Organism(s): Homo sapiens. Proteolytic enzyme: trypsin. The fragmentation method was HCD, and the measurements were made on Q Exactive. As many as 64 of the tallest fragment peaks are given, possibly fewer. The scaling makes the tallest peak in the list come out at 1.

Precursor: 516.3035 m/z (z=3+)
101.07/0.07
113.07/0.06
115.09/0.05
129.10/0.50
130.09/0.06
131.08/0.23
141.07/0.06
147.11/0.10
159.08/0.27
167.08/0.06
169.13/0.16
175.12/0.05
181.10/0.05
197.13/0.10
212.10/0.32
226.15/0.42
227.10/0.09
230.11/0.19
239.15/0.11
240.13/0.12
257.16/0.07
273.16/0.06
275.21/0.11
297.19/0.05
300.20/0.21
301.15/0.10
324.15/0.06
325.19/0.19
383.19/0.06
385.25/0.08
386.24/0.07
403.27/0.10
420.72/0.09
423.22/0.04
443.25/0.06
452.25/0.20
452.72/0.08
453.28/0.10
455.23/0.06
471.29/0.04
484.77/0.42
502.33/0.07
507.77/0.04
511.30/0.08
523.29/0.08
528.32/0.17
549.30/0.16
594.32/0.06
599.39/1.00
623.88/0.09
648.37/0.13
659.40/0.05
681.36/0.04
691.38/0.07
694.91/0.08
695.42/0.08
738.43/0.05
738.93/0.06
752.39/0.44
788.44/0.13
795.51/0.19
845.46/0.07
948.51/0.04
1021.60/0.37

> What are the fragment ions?
ion	m/z
y5	599.39
y1-H2O	129.10
b8	752.39
PK internal	226.15
y9	1021.60
b3-H2O	212.10
b2	159.08
a2	131.08
y5(2+)	300.20
PKPE internal	452.25
b3	230.11
PVQ internal	325.19
y7	795.51
PKPEP internal	549.30
PV-CO internal	169.13
PKPEPV internal	648.37
AAP internal	240.13
y2	275.21
PV internal	197.13
y1	147.11
y3	403.27
PVQK internal	453.28
b4	301.15
PE internal	227.10
y11(2+)	623.88
y9(2+)	511.30
y13(2+)+i	695.42
y13(2+)	694.91
b11(2+)	523.29
y3-H2O	385.25
y3-NH3	386.24
QK internal	257.16
y4	502.33
imm Q	101.07
PEP internal	324.15
y1-NH3	130.09
y14(2+)+i	738.93
a4	273.16
b2-H2O	141.07
y12(2+)	659.40
APK internal	297.19
y14(2+)	738.43
b10	948.51
PEPV internal	423.22

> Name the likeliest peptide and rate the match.
ASAAPKPEPVPVQKK [very strong]

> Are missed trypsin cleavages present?
1 missed, following K14.